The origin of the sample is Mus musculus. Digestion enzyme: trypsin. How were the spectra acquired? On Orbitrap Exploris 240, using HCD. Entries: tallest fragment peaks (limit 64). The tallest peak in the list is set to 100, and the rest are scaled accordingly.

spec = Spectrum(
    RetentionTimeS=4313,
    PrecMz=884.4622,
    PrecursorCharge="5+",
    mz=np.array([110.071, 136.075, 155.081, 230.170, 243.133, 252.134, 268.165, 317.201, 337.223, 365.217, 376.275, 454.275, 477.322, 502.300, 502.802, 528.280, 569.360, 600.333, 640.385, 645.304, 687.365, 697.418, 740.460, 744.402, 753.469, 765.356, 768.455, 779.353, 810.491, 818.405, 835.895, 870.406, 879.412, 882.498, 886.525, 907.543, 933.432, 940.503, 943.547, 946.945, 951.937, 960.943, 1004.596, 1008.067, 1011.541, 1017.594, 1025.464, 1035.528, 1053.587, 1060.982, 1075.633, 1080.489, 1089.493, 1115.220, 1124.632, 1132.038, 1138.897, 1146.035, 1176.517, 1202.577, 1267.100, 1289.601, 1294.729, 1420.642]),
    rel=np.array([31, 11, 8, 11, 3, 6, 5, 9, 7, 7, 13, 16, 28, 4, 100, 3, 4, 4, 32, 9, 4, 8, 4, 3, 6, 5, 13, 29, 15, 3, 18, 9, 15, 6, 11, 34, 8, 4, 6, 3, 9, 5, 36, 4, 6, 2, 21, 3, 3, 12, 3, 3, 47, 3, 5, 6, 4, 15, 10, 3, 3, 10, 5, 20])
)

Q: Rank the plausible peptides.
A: [+229.1629]-SPWSMDENLMHISYEAGILENPK[+229.1629]NQAPPGLYTK[+229.1629], 99%

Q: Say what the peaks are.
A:
y1: 376.275
y2: 477.322
y3: 640.385
y4: 753.469
y5: 810.491
y6: 907.543
y6^2: 454.275
y7: 1004.596
y7^2: 502.802
y8: 1075.633
y12^2: 886.525
y13^2: 943.547
y14^2: 1008.067
b1: 317.201
b3: 600.333
b4: 687.365
b5: 818.405
b6: 933.432
b8: 1176.517
b9: 1289.601
b10: 1420.642
b11^2: 779.353
b12^2: 835.895
b13^2: 879.412
b14^2: 960.943
b15^2: 1025.464
b16^2: 1060.982
b17^2: 1089.493
b18^2: 1146.035
b19^2: 1202.577
b20^2: 1267.100
b25^3: 1115.220
b26^3: 1138.897
b13-H2O^2: 870.406
b14-H2O^2: 951.937
b17-H2O^2: 1080.489
int. PG: 155.081
int. LE: 243.133
int. PPG: 252.134
int. PGL: 268.165
int. PPGL: 365.217
int. PPGLY: 528.280
int. NPK[+229.1629]: 569.360
int. PK[+229.1629]NQ: 697.418
int. PK[+229.1629]NQA: 768.455
imm. H: 110.071
imm. Y: 136.075
cleaved tag: 230.170